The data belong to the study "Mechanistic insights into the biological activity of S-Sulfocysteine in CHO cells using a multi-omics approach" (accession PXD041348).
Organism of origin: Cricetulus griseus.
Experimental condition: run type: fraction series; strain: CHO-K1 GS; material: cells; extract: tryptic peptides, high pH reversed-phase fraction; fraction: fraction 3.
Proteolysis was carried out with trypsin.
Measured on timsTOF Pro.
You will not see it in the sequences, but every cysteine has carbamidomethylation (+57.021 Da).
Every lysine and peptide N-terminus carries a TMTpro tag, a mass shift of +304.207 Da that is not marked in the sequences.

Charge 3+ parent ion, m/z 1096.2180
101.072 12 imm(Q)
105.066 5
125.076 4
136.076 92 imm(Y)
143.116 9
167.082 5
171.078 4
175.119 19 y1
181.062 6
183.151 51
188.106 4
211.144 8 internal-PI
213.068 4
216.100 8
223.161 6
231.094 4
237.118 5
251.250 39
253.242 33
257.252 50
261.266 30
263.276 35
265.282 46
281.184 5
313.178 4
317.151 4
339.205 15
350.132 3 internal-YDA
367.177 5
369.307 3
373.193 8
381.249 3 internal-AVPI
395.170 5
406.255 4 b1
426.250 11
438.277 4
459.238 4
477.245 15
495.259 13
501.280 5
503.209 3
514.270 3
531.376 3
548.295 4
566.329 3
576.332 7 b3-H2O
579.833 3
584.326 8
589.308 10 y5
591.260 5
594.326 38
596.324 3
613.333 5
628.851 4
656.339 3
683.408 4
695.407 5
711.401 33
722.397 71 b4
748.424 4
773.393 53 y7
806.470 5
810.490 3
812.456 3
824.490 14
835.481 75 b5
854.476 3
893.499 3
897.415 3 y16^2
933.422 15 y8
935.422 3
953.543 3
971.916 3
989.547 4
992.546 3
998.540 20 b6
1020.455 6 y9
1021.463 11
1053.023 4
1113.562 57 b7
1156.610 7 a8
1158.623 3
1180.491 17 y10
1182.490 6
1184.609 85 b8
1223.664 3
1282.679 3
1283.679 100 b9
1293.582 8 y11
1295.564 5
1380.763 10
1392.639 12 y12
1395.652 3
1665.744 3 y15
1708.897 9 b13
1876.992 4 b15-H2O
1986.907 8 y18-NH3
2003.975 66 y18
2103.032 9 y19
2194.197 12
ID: TTSQLYDAVPIQSSVVLCSCPSPSMVR (0.99)
Elemental formula: C134[13C]7H233N35[15N]2O46S3; Theoretical neutral mass: 3285.6368 Da; Explained intensity: 53%; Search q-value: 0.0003; Protein: 3-phosphoinositide-dependent protein kinase 1 (Pdpk1, A0A8C2LH99); Residues: 4-30; Organism: Cricetulus griseus; Residues the ladder does not order: T2-Q4, P10-I11, S14-V15, P21-S22, P23-V26